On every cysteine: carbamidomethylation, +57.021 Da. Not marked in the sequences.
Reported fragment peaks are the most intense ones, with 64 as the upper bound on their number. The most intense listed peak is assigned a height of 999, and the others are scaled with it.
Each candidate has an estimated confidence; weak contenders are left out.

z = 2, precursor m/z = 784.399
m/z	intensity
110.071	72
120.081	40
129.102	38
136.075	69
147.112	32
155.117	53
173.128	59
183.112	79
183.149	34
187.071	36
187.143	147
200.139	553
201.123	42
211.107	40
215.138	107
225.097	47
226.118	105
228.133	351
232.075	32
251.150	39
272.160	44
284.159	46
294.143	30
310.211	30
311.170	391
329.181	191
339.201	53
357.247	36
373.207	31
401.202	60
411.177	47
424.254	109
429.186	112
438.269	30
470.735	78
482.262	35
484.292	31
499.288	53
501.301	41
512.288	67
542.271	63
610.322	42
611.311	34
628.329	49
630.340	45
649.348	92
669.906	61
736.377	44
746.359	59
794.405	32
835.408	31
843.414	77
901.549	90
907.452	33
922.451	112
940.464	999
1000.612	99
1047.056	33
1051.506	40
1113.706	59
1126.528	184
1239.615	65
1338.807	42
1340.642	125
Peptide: NITLGEPPGFLHSW
Certainty: 0.99
Mods: none
Formula: C74H106N18O20
Calculated monoisotopic mass: 1566.7831 Da
Matched intensity: 73%
Backbone bonds with an ion: 9 of 13
Precursor neutral mass: 1566.783 Da
Order taken from the database: N1-I2, G9-F10, H12-W14
What each peak is:
| m/z | ion |
|---|---|
| 110.071 | imm(H) |
| 120.081 | imm(F) |
| 187.071 | GE internal |
| 187.143 | IT-CO internal |
| 200.139 | a2 |
| 211.107 | b2-NH3 |
| 215.138 | IT internal |
| 225.097 | HS internal |
| 228.133 | b2 |
| 251.150 | LH internal |
| 272.160 | TLG internal |
| 311.170 | b3-H2O |
| 329.181 | b3 |
| 401.202 | TLGE internal |
| 411.177 | y3-H2O |
| 424.254 | b4-H2O |
| 429.186 | y3 |
| 470.735 | y8 2+ |
| 482.262 | b5-NH3 |
| 499.288 | b5 |
| 512.288 | PPGFL internal |
| 542.271 | y4 |
| 610.322 | b6-H2O |
| 628.329 | b6 |
| 649.348 | PPGFLH internal |
| 746.359 | y6 |
| 843.414 | y7 |
| 922.451 | y8-H2O |
| 940.464 | y8 |
| 1051.506 | y9-H2O |
| 1126.528 | y10 |
| 1239.615 | y11 |

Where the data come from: Source organism: Homo sapiens. Experimental condition: strain: K562; treatment: none (nuclear proteome); extract: nuclear extract, FASP digest; method: label-free, UPS2 spike-in. How were the ions fragmented? By HCD.